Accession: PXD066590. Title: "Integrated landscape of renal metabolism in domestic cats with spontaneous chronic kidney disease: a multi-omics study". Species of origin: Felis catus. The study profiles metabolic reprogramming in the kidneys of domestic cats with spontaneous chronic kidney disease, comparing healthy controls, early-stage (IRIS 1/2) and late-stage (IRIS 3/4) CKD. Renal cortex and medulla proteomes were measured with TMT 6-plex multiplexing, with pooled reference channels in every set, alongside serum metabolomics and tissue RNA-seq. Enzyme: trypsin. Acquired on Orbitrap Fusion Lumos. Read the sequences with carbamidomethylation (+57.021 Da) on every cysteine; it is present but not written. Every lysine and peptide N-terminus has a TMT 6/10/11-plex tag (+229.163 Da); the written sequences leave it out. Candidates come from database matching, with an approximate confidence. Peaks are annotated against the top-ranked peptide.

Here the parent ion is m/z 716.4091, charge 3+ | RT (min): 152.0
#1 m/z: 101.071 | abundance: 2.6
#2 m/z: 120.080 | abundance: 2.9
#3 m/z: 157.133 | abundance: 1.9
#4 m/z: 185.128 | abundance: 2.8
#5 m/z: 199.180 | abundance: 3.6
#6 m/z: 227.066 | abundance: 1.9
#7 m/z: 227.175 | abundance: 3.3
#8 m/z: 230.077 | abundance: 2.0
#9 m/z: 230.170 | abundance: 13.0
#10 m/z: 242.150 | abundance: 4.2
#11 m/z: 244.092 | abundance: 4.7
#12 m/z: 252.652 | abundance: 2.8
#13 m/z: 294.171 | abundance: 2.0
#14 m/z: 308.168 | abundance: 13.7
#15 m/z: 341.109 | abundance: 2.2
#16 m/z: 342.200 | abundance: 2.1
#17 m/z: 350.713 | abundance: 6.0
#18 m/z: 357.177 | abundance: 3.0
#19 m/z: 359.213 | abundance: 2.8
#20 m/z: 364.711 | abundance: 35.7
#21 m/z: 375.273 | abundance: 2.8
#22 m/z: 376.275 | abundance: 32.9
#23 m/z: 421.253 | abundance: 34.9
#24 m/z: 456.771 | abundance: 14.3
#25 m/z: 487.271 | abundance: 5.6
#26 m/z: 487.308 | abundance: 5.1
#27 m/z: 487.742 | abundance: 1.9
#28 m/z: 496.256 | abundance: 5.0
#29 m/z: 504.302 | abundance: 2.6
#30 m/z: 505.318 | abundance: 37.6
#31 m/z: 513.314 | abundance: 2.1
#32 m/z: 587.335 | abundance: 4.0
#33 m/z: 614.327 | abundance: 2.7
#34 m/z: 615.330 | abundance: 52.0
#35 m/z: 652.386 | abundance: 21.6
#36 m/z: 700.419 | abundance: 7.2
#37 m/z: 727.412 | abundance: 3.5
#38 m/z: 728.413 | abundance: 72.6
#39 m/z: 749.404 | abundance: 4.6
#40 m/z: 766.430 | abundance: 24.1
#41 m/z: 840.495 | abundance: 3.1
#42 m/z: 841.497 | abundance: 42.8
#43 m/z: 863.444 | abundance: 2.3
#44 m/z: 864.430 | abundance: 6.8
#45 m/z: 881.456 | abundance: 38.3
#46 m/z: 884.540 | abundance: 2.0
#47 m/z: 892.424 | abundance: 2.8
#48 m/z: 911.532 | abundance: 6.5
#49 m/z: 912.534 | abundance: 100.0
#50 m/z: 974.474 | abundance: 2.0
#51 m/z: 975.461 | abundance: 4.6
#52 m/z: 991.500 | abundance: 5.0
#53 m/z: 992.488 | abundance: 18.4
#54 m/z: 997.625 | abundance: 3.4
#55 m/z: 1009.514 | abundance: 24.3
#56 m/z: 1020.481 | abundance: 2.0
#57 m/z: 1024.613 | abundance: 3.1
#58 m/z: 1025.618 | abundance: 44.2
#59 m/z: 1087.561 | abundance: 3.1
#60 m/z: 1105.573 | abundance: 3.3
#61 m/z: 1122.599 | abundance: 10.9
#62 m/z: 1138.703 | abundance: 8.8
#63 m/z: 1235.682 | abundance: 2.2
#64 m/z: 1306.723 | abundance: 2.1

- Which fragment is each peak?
  376.275 is y1 +K, 505.318 is y2 +E, 652.386 is y3 +F, 766.430 is y4 +N, 881.456 is y5 +D, 1009.514 is y6 +Q, 1122.599 is y7 +L, 1235.682 is y8 +L, 1306.723 is y9 +A, 359.213 is b1 +E, 487.271 is b2 +Q, 615.330 is b3 +Q, 728.413 is b4 +I, 841.497 is b5 +L, 912.534 is b6 +A, 1025.618 is b7 +L, 1138.703 is b8 +L, 487.308 is y2-H2O, 749.404 is y4-NH3, 863.444 is y5-H2O, 864.430 is y5-NH3, 991.500 is y6-H2O, 992.488 is y6-NH3, 496.256 is y6-H2O++, 1105.573 is y7-NH3, 587.335 is a3, 700.419 is a4, 884.540 is a6, 997.625 is a7, 157.133 is int LA-CO, 185.128 is int LA, 199.180 is int IL-CO, 227.175 is int IL, 230.077 is int DN, 242.150 is int QI, 244.092 is int QD, 357.177 is int LQD, 101.071 is imm(Q), 120.080 is imm(F), 230.170 is tag ion

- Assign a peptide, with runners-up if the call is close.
  1) EQQILALLQDNFEK - 99%

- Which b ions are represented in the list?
  b1, b2, b3, b4, b5, b6, b7 and b8.

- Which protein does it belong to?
  Endoribonuclease LACTB2 (LACTB2, A0ABI7W6X0), residues 221 to 234.

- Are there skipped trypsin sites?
  No, none.

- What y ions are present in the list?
  y1, y2, y3, y4, y5, y6, y7, y8 and y9.